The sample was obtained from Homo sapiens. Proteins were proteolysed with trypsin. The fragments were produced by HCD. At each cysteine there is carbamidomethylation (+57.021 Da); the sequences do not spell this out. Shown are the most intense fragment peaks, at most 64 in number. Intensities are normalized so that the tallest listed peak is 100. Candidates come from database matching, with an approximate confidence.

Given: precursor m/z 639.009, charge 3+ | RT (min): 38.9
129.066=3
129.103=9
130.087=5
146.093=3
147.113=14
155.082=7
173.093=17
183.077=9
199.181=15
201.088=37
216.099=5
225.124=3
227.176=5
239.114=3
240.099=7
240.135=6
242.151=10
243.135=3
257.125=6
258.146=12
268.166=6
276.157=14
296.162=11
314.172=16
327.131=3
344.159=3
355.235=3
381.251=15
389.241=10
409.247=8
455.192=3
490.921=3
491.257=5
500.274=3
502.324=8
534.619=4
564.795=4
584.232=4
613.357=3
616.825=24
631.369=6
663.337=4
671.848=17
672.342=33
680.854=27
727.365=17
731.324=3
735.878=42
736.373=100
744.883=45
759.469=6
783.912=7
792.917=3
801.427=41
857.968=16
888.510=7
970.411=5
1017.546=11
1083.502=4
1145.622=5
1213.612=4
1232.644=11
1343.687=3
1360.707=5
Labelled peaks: 147.113 = y1, 276.157 = y2, 389.241 = y3, 502.324 = y4, 631.369 = y5, 759.469 = y6, 888.510 = y7, 1017.546 = y8, 1232.644 = y10, 616.825 = y10^2, 1360.707 = y11, 680.854 = y11^2, 744.883 = y12^2, 801.427 = y13^2, 534.619 = y13^3, 857.968 = y14^2, 201.088 = b2, 314.172 = b3, 129.103 = y1-18, 130.087 = y1-17, 258.146 = y2-18, 613.357 = y5-18, 500.274 = y8-18^2, 564.795 = y9-17^2, 1343.687 = y11-17, 671.848 = y11-18^2, 672.342 = y11-17^2, 735.878 = y12-18^2, 736.373 = y12-17^2, 792.917 = y13-17^2, 183.077 = b2-18, 296.162 = b3-18, 409.247 = b4-18, 173.093 = a2, 199.181 = int LI-28, 216.099 = int QS, 225.124 = int EI-18, 227.176 = int LI, 242.151 = int IQ, 243.135 = int EI, 257.125 = int QQ, 344.159 = int QQS, 355.235 = int LIQ
Sequence: EALIQQSQEQ[+0.9840]KEILEK 99%
PTMs: deamidation on Q10
Elemental formula: C82H139N21O31
Theoretical neutral mass: 1913.9946 Da
Backbone bonds with an ion: 13 of 15
Protein match: Coiled-coil domain-containing protein 91 (CCDC91, Q7Z6B0)
Protein positions: 275-290
Neutral mass: 1914.005 Da
Order not fixed by the main ion series: E1-A2, S7-Q8